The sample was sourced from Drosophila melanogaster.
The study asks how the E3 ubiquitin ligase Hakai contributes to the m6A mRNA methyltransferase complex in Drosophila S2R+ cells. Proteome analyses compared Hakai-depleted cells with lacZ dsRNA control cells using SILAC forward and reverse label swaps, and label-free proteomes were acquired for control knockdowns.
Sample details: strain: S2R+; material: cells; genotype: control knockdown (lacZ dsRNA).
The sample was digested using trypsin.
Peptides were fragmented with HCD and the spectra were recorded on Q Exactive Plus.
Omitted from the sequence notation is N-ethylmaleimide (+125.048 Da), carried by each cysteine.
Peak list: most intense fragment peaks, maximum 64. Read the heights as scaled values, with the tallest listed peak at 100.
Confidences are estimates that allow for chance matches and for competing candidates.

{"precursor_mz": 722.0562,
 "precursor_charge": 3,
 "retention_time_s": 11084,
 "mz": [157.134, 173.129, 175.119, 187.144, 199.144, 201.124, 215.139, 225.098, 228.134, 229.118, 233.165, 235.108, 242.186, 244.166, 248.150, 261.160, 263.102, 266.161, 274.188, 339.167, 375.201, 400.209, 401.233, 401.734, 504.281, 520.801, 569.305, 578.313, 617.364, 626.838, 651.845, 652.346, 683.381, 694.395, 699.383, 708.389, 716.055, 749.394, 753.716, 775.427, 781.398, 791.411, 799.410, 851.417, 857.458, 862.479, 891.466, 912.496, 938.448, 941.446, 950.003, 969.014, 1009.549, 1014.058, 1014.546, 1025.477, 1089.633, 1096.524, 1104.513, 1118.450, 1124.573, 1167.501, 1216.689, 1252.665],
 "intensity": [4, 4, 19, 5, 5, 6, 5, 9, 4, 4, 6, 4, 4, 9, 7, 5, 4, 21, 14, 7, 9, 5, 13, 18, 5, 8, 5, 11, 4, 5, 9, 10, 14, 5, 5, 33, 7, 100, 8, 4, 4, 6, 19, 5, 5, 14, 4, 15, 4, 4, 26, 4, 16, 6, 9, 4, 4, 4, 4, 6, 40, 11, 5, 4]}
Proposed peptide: HKTGFLDLKDFLPQSYVR (prob. 0.99)
PTMs: none; Calculated mass: 2163.1477 Da; Bond coverage: 11 of 17; From protein: Rhea, isoform B (rhea, Q9VSL8); Position in protein: 263-280; Measured neutral mass: 2163.147 Da
Peak identities: 175.119 [y1], 201.124 [int. LD-CO], 229.118 [int. LD], 233.165 [int. FL-CO], 235.108 [int. DF-CO], 242.186 [int. LK], 248.150 [b2-H2O], 261.160 [int. FL], 263.102 [int. DF], 266.161 [b2], 274.188 [y2], 375.201 [y6^2+], 400.209 [b7^2+], 504.281 [int. LKDF], 520.801 [b9^2+], 569.305 [b10-H2O^2+], 578.313 [b10^2+], 626.838 [y10^2+], 651.845 [b11^2+], 652.346 [y5], 683.381 [y11^2+], 699.383 [b12-H2O^2+], 708.389 [b12^2+], 716.055 [p-H2O^3+], 749.394 [y6], 781.398 [b7-H2O], 799.410 [b7], 862.479 [y7], 912.496 [b8], 950.003 [y16^2+], 1009.549 [y8], 1014.058 [y17^2+], 1124.573 [y9], 1252.665 [y10]